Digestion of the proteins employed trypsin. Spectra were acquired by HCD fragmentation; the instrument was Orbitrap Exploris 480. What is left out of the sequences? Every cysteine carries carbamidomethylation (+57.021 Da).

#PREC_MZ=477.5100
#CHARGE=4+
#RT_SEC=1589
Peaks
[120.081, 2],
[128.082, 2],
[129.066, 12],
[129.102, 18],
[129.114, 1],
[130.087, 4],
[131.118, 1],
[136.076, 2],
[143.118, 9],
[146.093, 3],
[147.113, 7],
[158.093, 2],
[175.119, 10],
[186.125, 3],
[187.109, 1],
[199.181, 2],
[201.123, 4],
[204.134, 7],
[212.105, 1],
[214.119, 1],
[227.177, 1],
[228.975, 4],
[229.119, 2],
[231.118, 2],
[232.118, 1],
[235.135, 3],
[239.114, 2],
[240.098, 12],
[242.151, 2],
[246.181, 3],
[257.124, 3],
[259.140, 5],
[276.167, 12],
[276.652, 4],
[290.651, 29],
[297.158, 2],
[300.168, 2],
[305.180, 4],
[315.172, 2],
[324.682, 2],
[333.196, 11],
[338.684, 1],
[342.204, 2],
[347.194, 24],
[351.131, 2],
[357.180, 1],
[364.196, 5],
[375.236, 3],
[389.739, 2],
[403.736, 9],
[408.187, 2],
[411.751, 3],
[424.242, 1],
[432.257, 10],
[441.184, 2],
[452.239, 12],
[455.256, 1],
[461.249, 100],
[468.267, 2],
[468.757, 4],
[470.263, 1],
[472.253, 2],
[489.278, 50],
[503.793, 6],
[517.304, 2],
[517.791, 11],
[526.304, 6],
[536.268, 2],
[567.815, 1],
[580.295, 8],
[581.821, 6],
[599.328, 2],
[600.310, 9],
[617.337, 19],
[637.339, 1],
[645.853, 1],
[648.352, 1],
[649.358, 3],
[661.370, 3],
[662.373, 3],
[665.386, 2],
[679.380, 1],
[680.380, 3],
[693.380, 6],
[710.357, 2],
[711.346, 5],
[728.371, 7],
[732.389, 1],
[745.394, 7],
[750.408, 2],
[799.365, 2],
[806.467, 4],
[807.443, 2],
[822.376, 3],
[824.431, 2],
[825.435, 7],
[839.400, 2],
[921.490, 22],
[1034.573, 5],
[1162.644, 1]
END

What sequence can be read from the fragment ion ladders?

Precursor m/z = 477.5100, charge = 4+, neutral mass = 1906.011 Da.

Starting from water plus a proton (19.018), the y series reads from the C-terminus:
y1 175.119: +156.101 = R
y2 276.167: +101.048 = T
y3 375.236: +99.069 = V
y4 432.257: +57.021 = G
y5 489.278: +57.021 = G
y6 617.337: +128.059 = Q
y7 745.394: +128.057 = Q
How far from the last y ion to MH+? 1161.62 = residues not identified by this step

The b series is read from the N-terminus and starts from a proton (1.007):
b? 452.239: +451.232 = residues not identified by this step
b? 580.295: +128.056 = Q
b? 693.380: +113.085 = L/I
b? 806.467: +113.087 = L/I
b? 921.490: +115.023 = D
b? 1034.573: +113.083 = L/I
b? 1162.644: +128.071 = Q

Reading, N- to C-terminus: [451.232 Da]QLLDLQQQGGVTR (unresolved stretches are given as masses). Mass does not tell L from I, so L stands for either.

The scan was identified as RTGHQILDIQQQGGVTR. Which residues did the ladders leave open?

RTGH weighs 451.229, for the gap of 451.232.
Peptide mass: 1906.013 Da (calculated).

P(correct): 99%
Marked peaks: {"a1": 129.114, "b3(2+)": 158.093, "y1": 175.119, "int IL-CO": 199.181, "int VT": 201.123, "int GGV": 214.119, "int IL": 227.177, "int LD": 229.119, "int QI": 242.151, "int QQ": 257.124, "y2-NH3": 259.140, "y2": 276.167, "b5(2+)": 290.651, "y6-H2O(2+)": 300.168, "b6-NH3(2+)": 338.684, "int ILD": 342.204, "b6(2+)": 347.194, "int DIQ": 357.180, "y7-H2O(2+)": 364.196, "y3": 375.236, "b7(2+)": 403.736, "a4": 424.242, "y4": 432.257, "b4": 452.239, "b8(2+)": 461.249, "int QILD": 470.263, "y5-NH3": 472.253, "y5": 489.278, "b9(2+)": 517.791, "b5": 580.295, "b10(2+)": 581.821, "y6-H2O": 599.328, "y6-NH3": 600.310, "y6": 617.337, "b11-NH3(2+)": 637.339, "b11(2+)": 645.853, "a6": 665.386, "b6": 693.380, "y7-NH3": 728.371, "y7": 745.394, "b7": 806.467, "y15(2+)": 825.435, "b8": 921.490, "b9": 1034.573, "b10": 1162.644}